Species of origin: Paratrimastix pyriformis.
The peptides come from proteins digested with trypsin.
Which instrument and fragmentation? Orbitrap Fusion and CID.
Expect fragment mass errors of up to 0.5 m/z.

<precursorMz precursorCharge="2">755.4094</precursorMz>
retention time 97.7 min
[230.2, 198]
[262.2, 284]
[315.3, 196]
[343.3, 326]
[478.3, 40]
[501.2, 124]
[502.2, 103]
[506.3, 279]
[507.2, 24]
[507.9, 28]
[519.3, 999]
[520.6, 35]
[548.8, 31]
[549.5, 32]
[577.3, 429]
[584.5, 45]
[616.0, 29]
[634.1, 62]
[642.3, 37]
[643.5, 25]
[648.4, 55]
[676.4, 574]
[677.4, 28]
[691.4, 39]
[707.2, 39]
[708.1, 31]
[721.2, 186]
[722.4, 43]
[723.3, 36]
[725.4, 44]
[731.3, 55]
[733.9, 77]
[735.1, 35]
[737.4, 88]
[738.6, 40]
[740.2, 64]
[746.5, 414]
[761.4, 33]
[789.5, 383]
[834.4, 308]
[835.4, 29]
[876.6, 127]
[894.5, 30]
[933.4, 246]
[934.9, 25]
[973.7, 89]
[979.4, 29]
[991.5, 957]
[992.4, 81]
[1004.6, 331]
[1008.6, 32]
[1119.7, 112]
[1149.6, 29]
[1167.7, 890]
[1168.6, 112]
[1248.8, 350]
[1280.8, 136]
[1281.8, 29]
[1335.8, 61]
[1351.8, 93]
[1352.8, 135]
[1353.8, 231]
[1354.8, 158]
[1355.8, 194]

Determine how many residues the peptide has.
The peptide has 11 residues.

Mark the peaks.
262.2 is y2 +SR, 519.3 is y4 +QE, 634.1 is y5 +D, 721.2 is y6 +S, 834.4 is y7 +L, 933.4 is y8 +V, 1004.6 is y9 +A, 1167.7 is y10 +Y, 584.5 is y10^2, 343.3 is b1 +(+229.16)-I, 506.3 is b2 +Y, 577.3 is b3 +A, 676.4 is b4 +V, 789.5 is b5 +L, 876.6 is b6 +S, 991.5 is b7 +D, 1119.7 is b8 +Q, 1248.8 is b9 +E, 1335.8 is b10 +S, 501.2 is y4-H2O, 1149.6 is y10-H2O, 973.7 is b7-H2O, 315.3 is a1, 478.3 is a2, 549.5 is a3, 648.4 is a4, 746.5 is prec-H2O^2, 507.2 is b2+i, 677.4 is b4+i, 722.4 is y6+i, 835.4 is y7+i, 992.4 is b7+i, 1168.6 is y10+i

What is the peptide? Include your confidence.
(+229.16)-IYAVLSDQESR [high]

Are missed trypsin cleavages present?
Zero.

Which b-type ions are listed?
b1, b2, b3, b4, b5, b6, b7, b8, b9 and b10.

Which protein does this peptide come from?
Chaperone DnaJ-domain superfamily protein (PAPYR_4884, A0ABQ8UNL9), residues 51 to 61.

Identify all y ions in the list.
y2, y4, y5, y6, y7, y8, y9 and y10.